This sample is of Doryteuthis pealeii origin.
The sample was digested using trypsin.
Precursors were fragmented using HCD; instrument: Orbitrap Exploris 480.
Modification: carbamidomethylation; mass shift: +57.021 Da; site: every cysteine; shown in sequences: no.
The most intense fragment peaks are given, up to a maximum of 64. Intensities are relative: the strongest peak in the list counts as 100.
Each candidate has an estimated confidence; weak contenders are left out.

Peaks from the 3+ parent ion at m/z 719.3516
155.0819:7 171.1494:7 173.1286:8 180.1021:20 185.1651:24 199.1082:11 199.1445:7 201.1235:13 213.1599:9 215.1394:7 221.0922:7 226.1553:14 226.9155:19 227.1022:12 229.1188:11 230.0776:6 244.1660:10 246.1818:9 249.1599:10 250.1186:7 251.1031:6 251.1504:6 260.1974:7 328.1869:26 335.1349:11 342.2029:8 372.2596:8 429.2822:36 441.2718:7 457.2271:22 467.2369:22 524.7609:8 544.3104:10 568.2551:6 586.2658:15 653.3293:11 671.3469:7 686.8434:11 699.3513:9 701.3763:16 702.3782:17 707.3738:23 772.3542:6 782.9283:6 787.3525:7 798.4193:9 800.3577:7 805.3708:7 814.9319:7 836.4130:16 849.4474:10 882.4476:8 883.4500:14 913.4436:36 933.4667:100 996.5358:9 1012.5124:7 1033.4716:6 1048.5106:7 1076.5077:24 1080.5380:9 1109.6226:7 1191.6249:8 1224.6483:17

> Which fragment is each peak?
m/z 372.26: y3 +PKK
m/z 429.28: y4 +G
m/z 544.31: y5 +D
m/z 707.37: y6 +Y
m/z 836.41: y7 +E
m/z 933.47: y8 +P
m/z 467.24: y8++
m/z 1080.54: y9 +F
m/z 586.27: b5
m/z 699.35: b6 +L
m/z 798.42: b7 +V
m/z 913.44: b8 +D
m/z 457.23: b8++
m/z 1076.51: b9 +Y
m/z 568.26: b5-H2O
m/z 849.45: b8-CH4SO
m/z 1012.51: b9-CH4SO
m/z 1048.51: a9
m/z 155.08: internal GP
m/z 185.17: internal LV-CO
m/z 199.11: internal PE-CO
m/z 213.16: internal LV
m/z 226.16: internal PK
m/z 227.10: internal PE
m/z 251.15: internal HL
m/z 328.19: internal LVD

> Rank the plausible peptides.
- IM[Oxidation]TSHLVDYFPEYDGPKK [confident, 98%]